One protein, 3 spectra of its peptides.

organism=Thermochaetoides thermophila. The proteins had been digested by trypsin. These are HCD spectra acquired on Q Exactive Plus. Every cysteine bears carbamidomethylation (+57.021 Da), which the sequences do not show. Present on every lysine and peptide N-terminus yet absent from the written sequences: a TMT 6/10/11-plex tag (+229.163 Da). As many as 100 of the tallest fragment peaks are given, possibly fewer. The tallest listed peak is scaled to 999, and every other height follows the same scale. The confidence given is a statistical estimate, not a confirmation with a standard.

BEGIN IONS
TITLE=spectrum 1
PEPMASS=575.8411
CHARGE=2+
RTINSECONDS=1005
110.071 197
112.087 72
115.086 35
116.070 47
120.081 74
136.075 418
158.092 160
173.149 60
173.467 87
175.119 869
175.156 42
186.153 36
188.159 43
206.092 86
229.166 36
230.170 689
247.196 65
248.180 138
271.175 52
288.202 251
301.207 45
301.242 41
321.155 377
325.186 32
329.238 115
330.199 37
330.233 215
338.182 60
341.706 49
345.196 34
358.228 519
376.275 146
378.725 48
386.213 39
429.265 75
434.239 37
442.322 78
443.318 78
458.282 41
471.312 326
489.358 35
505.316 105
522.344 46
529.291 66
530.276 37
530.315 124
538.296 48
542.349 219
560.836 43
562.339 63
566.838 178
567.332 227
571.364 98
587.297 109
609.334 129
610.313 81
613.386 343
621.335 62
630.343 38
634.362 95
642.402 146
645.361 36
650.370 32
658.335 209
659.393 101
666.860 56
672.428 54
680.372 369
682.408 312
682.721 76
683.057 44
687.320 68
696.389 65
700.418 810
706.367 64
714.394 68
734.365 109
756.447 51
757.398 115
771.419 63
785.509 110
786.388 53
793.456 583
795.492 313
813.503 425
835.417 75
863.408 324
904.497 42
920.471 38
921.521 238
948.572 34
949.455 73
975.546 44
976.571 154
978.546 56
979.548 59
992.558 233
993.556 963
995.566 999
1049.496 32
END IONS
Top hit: QIAASIYR
Match probability: 99%
Identified fragments: y1 = 175.119 | b5 = 700.418 | intact tag = 230.170 | y7 = 793.456 | b1 = 358.228 | b6 = 813.503 | immonium Y = 136.075 | y2-NH3 = 321.155 | y6 = 680.372 | b4 = 613.386 | b2 = 471.312 | b6-H2O = 795.492 | b5-H2O = 682.408 | prec-NH3(2+) = 567.332 | b3 = 542.349 | a1 = 330.233 | prec-H2O(2+) = 566.838 | y1-NH3 = 158.092 | b7 = 976.571 | y5 = 609.334 | a6 = 785.509 | a2 = 443.318 | immonium R-NH3 = 112.087 | y2 = 338.182 | a5 = 672.428 | y4 = 538.296 | y3-NH3 = 434.239 | a7 = 948.572

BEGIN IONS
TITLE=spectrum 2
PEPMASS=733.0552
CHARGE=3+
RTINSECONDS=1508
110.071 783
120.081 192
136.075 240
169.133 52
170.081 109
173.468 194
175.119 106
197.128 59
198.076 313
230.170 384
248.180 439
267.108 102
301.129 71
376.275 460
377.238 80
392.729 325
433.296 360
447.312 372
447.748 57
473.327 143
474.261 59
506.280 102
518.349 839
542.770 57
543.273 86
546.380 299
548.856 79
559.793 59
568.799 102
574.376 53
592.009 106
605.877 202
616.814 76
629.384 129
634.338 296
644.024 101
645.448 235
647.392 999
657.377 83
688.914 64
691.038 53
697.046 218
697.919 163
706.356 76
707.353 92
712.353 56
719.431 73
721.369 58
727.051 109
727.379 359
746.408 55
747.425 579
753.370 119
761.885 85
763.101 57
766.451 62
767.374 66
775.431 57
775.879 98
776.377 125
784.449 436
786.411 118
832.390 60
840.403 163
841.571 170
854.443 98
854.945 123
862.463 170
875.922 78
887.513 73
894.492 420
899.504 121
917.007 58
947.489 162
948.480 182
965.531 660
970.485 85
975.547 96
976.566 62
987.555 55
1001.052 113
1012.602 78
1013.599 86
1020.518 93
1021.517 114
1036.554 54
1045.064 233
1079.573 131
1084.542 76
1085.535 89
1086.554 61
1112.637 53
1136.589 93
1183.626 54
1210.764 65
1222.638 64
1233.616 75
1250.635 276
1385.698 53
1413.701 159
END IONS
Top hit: FEQLFANGNYHEAAK
Match probability: 90%
Identified fragments: y4 = 647.392 | y3 = 518.349 | immonium H = 110.071 | b6 = 965.531 | b4 = 747.425 | y1 = 376.275 | y5 = 784.449 | b5 = 894.492 | intact tag = 230.170 | y2 = 447.312 | prec-NH3(3+) = 727.379 | y5(2+) = 392.729 | b3 = 634.338 | b9 = 1250.635 | immonium Y = 136.075 | immonium F = 120.081 | b12(2+) = 840.403 | b10 = 1413.701 | b7 = 1079.573 | y4-H2O = 629.384 | b11(2+) 13C = 776.377 | prec-H2O(3+) = 727.051 | HE internal = 267.108 | b2 = 506.280 | b11(2+) = 775.879 | b8 = 1136.589 | b1 = 377.238 | b13(2+) = 875.922 | y9(2+) = 616.814 | b9-NH3 = 1233.616 | a4 = 719.431 | YH internal = 301.129 | b11-NH3(2+) = 767.374 | a9 = 1222.638 | y6(2+) = 474.261 | y8(2+) = 559.793 | a10 = 1385.698

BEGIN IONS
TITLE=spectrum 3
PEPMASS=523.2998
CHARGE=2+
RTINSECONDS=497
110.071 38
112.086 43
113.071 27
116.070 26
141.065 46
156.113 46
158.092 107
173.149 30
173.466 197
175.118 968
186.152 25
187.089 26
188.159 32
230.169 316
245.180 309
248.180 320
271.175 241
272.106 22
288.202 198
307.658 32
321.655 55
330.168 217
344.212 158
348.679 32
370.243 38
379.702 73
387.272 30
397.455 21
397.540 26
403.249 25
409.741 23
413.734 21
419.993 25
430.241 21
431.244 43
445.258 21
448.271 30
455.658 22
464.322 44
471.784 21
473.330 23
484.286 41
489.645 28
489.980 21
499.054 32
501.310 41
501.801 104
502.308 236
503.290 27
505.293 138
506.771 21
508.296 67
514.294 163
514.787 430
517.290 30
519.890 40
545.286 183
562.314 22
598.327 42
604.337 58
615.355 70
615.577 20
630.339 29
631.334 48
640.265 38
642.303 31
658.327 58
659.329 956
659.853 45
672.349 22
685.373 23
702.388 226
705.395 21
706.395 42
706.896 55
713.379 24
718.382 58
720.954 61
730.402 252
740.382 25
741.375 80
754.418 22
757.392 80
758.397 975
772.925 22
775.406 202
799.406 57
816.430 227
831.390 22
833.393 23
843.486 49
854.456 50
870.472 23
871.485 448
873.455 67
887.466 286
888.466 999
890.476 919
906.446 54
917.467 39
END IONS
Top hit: NSNNVIR
Match probability: 99%
Identified fragments: b5 = 758.397 | y1 = 175.118 | b4 = 659.329 | b6 = 871.485 | prec-NH3(2+) = 514.787 | intact tag = 230.169 | a5 = 730.402 | y2-NH3 = 271.175 | y6 = 702.388 | y2 = 288.202 | b3 = 545.286 | prec-H2O(2+) = 514.294 | b1 = 344.212 | y1-NH3 = 158.092 | b5-NH3 = 741.375 | y5 = 615.355 | b6-NH3 = 854.456 | a6 = 843.486 | a4 = 631.334 | immonium R-NH3 = 112.086 | b2 = 431.244 | y5-NH3 = 598.327 | y4 = 501.310 | y4-NH3 = 484.286 | y3-NH3 = 370.243 | b4-NH3 = 642.303 | a3 = 517.290 | y3 = 387.272 | b5-H2O = 740.382 | a2 = 403.249

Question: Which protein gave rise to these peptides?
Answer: Clathrin heavy chain (CTHT_0072960, G0SHQ1, Chaetomium thermophilum).